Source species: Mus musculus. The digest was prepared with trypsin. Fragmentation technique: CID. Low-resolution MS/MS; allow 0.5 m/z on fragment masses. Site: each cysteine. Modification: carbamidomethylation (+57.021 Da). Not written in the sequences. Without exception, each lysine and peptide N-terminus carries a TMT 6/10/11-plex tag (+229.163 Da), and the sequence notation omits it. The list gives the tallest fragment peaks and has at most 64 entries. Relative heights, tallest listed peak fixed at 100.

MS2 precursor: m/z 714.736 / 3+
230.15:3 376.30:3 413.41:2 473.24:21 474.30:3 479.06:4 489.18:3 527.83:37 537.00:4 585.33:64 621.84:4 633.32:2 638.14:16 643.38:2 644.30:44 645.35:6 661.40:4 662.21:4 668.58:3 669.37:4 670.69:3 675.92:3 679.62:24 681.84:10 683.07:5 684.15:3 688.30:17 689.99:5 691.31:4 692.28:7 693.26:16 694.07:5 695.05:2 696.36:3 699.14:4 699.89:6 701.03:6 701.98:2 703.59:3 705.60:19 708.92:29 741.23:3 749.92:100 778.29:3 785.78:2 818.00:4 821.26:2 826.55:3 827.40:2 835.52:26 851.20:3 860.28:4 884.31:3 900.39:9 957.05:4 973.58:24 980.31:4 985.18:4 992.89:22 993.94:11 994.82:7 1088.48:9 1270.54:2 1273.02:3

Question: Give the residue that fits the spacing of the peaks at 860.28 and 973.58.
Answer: The observed gap, 113.30, agrees with the residue mass of leucine or isoleucine (L/I), 113.08.

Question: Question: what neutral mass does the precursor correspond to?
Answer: 2141.186 Da, the result of (m/z minus 1.00728) times 3.

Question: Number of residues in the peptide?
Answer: Length: 15 residues.

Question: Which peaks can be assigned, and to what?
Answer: y1 +K = 376.30 | y2 +P = 473.24 | y4 +GN = 644.30 | y6 +TD = 860.28 | y7 +I = 973.58 | y8 +D = 1088.48 | y14^2 = 900.39 | b4 = 669.37 | b7^2 +RND = 527.83 | b8^2 +D = 585.33 | b10^2 +IT = 692.28 | b11^2 +D = 749.92 | b12^2 +G = 778.29 | b13^2 +N = 835.52 | prec-18^3 = 708.92 | y2 M+1 = 474.30 | y4 M+1 = 645.35

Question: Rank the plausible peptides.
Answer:
1. LVNIRNDDITDGNPK, 99%

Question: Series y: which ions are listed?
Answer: y1, y2, y4, y6, y7, y8 and y14.

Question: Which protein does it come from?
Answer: Dystonin (Dst, Q91ZU6), residues 110 to 124; number of other genes with the same peptide: 1.

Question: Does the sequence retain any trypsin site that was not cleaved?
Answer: Uncut after R5; total 1.

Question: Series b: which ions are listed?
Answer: b4, b7, b8, b10, b11, b12 and b13.